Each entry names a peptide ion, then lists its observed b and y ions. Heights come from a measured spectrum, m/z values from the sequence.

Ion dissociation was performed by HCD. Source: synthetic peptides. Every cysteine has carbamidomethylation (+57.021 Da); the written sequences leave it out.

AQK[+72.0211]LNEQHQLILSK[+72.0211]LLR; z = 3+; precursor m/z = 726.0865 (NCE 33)
175.1190 27 y1
200.1030 46 b2
288.2030 9 y2
400.2191 65 b3
401.2871 11 y3
511.2567 2 b8²⁺
513.3031 5 b4
575.2860 8 b9²⁺
601.4032 14 y4
646.9061 23 y10²⁺
688.3701 2 b11²⁺
688.4352 57 y5
710.9354 4 y11²⁺
775.4567 7 y12²⁺
801.5193 87 y6
832.4781 38 y13²⁺
889.0201 66 y14²⁺
914.6033 64 y7
989.0782 100 y15²⁺
1027.6874 74 y8
1155.7460 60 y9
1262.6488 3 b10
1292.8049 33 y10
1420.8634 9 y11
1549.9060 3 y12
1663.9490 6 y13

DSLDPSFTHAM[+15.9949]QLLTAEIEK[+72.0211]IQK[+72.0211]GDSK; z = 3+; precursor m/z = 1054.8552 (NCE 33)
147.1128 50 y1
203.0663 42 b2
234.1448 94 y2
316.1503 24 b3
406.1932 82 y4
431.1772 64 b4
606.3093 100 y5
730.3297 21 b13²⁺
734.3679 91 y6
847.4520 90 y7
1000.4371 22 b9
1047.5681 77 y8
1071.4741 20 b10
1176.6107 77 y9
1289.6947 49 y10
1418.7373 26 y11
1489.7744 29 y12
1572.7363 24 b14
1590.8221 22 y13

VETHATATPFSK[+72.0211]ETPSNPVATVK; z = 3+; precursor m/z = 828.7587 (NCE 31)
147.1128 43 y1
229.1183 9 b2
246.1812 32 y2
330.1660 22 b3
347.2289 20 y3
418.2660 30 y4
454.7273 5 b9²⁺
456.7611 28 y9²⁺
467.2249 7 b4
507.2849 34 y10²⁺
517.3344 2 y5
528.2615 2 b10²⁺
538.2620 16 b5
571.7775 4 b11²⁺
614.3872 28 y6
639.3097 17 b6
710.3468 21 b7
728.4301 11 y7
736.3568 6 b13²⁺
786.8807 7 b14²⁺
811.3945 82 b8
815.4622 5 y8
837.4409 8 y15²⁺
908.4472 3 b9
912.5149 100 y9
1013.5626 51 y10
1055.5156 17 b10
1069.5237 2 b20²⁺
1142.6052 47 y11
1169.5817 2 b22²⁺
1342.6637 2 b12
1342.7213 8 y12
1429.7533 2 y13
1471.7063 6 b13
1572.7540 2 b14

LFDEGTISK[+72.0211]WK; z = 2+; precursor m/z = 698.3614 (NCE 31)
147.1128 79 y1
261.1598 41 b2
333.1921 44 y2
376.1867 45 b3
505.2293 12 b4
533.3082 30 y3
562.2507 3 b5
568.2852 3 y9²⁺
620.3402 63 y4
625.3086 14 b10²⁺
663.2985 13 b6
733.4243 30 y5
776.3825 8 b7
834.4720 15 y6
863.4146 3 b8
891.4935 79 y7
1020.5360 11 y8
1135.5630 100 y9
1249.6100 2 b10
1282.6313 11 y10

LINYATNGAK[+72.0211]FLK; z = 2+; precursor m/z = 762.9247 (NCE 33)
147.1128 42 y1
227.1754 86 b2
260.1969 12 y2
341.2183 72 b3
407.2653 17 y3
504.2816 12 b4
607.3813 26 y4
678.4185 12 y5
735.4399 36 y6
849.4828 32 y7
950.5306 89 y8
1021.5677 100 y9
1184.6310 35 y10
1298.6740 56 y11

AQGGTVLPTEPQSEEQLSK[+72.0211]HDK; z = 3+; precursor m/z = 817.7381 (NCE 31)
147.1128 4 y1
200.1030 65 b2
257.1244 8 b3
262.1397 12 y2
399.1987 13 y3
415.1936 8 b5
464.2484 7 y7²⁺
514.2620 5 b6
599.3148 13 y4
627.3461 1 b7
636.8069 9 y10²⁺
686.3468 17 y5
724.3988 1 b8
749.3626 49 y12²⁺
799.4308 26 y6
813.8839 8 y13²⁺
864.4078 1 y14²⁺
912.9341 100 y15²⁺
927.4894 6 y7
969.4762 19 y16²⁺
1185.5746 7 y9
1190.5850 54 y21²⁺
1272.6067 22 y10
1400.6652 1 y11
1497.7180 31 y12
1524.7177 1 b15
1626.7606 3 y13
1727.8082 2 y14
1824.8610 5 y15